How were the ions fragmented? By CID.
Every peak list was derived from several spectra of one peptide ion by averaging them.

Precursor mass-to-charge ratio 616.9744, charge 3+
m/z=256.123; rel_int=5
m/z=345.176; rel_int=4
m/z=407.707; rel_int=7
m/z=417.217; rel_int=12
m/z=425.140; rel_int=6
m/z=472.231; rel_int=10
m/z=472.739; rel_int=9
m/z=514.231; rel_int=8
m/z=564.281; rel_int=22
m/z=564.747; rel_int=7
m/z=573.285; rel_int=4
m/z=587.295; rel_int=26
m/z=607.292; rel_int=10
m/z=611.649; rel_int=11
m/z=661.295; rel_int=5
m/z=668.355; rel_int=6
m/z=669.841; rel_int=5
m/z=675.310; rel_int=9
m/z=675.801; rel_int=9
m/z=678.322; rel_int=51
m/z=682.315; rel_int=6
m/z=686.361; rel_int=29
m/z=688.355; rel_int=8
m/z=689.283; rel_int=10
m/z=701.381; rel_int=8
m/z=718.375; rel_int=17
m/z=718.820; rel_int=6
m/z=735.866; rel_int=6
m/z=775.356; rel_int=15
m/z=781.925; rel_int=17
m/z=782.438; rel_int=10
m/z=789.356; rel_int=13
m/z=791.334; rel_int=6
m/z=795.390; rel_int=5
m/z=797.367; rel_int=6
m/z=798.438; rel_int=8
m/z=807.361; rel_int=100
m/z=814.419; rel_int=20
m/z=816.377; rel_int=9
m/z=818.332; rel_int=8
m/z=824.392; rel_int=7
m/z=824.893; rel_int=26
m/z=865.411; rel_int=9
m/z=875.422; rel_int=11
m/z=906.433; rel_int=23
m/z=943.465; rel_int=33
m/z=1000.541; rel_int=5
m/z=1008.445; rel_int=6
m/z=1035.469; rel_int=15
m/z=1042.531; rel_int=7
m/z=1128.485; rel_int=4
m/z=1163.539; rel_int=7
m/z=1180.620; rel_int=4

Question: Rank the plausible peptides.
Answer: TKDELVQEVENFNQR [very strong]

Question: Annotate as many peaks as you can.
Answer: 345.176 [b3]; 407.707 [b7++]; 417.217 [y3]; 472.231 [b8++]; 472.739 [b8++ M+1]; 564.281 [y4]; 587.295 [b5]; 661.295 [y5-NH3]; 668.355 [b6-H2O]; 678.322 [y5]; 686.361 [b6]; 688.355 [y11++]; 789.356 [y6-H2O]; 807.361 [y6]; 814.419 [b7]; 865.411 [y14-H2O++]; 906.433 [y7]; 943.465 [b8]; 1035.469 [y8]; 1042.531 [b9]; 1163.539 [y9]

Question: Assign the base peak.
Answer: m/z 807.361, ion y6, the last 6 residues (ENFNQR), charge 1+.

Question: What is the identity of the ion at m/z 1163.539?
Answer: m/z 1163.539: y9, the last 9 residues (QEVENFNQR), charge 1+.